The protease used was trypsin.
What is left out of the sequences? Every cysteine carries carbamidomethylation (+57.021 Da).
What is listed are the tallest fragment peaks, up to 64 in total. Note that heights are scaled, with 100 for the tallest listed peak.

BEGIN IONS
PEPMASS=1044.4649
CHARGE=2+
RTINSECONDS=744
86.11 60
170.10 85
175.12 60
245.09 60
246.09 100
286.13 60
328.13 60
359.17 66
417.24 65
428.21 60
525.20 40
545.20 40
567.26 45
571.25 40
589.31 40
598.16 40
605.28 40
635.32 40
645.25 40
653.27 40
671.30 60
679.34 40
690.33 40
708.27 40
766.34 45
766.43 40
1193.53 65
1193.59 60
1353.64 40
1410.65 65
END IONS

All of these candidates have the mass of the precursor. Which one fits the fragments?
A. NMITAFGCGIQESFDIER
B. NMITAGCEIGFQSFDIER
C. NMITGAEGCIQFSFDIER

A
How many b and y ions match? 10 for A, 6 for B and 6 for C.

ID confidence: 99%
Peak annotations: 175.12 y1, 246.09 b2, 359.17 b3, 417.24 y3, 428.21 internal-GIQE, 679.34 y5, 766.34 y6, 1193.53 b11, 1193.59 y10, 1353.64 y11, 1410.65 y12